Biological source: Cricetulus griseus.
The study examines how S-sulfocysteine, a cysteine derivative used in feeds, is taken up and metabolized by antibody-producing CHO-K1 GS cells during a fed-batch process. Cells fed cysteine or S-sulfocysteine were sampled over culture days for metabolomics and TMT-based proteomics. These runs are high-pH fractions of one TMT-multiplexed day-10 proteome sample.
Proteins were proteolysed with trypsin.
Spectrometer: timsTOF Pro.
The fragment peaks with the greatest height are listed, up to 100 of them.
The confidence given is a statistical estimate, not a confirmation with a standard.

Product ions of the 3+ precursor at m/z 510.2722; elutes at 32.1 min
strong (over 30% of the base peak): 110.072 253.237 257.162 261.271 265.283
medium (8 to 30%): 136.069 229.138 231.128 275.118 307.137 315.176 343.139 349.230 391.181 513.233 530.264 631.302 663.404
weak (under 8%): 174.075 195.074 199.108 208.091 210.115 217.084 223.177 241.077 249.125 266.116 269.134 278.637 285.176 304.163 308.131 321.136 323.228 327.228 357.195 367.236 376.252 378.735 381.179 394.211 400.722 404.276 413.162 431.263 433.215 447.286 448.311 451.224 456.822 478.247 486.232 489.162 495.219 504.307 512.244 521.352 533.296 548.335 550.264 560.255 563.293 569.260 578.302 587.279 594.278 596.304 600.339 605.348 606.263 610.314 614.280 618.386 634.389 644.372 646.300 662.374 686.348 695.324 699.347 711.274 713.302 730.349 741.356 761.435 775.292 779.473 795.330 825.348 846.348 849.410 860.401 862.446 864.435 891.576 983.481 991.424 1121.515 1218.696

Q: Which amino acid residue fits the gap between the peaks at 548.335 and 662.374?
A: Observed difference: 114.039. Matching residue: asparagine (N). Residue mass: 114.043.

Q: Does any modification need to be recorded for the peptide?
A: Yes, this peptide carries a TMTpro tag on the N-terminus.

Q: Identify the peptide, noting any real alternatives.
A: (+304.21)-AATNHVTPEER
Confidence: confident
Runners-up: none

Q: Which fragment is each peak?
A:
110.072  H immonium
530.264  y4
513.233  y4-NH3
631.302  y5
548.335  b3
662.374  b4
447.286  b2
376.252  b1
304.163  y2
849.410  y7-H2O
614.280  y5-NH3
512.244  y4-H2O
644.372  b4-H2O

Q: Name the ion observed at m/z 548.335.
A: m/z 548.335: b3, the first 3 residues (AAT), charge 1+.

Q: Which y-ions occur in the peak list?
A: y2, y4 and y5.